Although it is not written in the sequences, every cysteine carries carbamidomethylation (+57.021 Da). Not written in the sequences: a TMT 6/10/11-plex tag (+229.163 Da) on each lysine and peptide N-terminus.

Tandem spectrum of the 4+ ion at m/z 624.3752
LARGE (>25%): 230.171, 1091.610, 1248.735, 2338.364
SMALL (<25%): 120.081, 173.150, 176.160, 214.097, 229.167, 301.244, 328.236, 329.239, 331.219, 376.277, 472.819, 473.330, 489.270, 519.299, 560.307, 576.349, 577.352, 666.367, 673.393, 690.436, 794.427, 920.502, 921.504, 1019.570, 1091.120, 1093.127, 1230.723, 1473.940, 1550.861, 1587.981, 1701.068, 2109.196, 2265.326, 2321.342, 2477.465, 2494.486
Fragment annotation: y1 +K 376.277; y2 +P 473.330; y4(2+) +NK 472.819; y7 +GKD 1473.940; y8 +N 1587.981; y9 +I 1701.068; b1 +T 331.219; b3 +ST 519.299; b4 +F 666.367; b5 +Q 794.427; b10 1550.861; prec 2494.486; imm F 120.081; tag ion 230.171
Top candidate: TSTFQINGKDNKPK (90%)
Modified residues: only the fixed ones
Formula: C100[13C]16H192N24[15N]4O31
Monoisotopic mass: 2493.4726 Da
Error: -0.4 ppm
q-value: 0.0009
From protein: Nucleosome-remodeling factor subunit BPTF (BPTF, Q12830)
Location: 1528-1541
Taxon: Homo sapiens
Neutral mass: 2493.472 Da
Order not shown by the fragments: S2-T3, G8-D10, N11-K12

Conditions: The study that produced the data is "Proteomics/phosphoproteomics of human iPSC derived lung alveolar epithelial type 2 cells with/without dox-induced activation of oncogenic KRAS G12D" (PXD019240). The sample was prepared from Homo sapiens. Conditions of this sample: strain: iPSC line with NKX2-1 GFP and SFTPC tdTomato reporters; material: iPSC-derived alveolar epithelial type 2 cells; genotype: doxycycline-inducible KRAS G12D in AAVS1; extract: whole proteome; tmt mix: doxycycline vs vehicle. Protein digestion was performed with trypsin. Analysis was carried out on Q Exactive HF-X. Processing: isotope clusters collapsed and converted to charge 1; other peaks left as measured.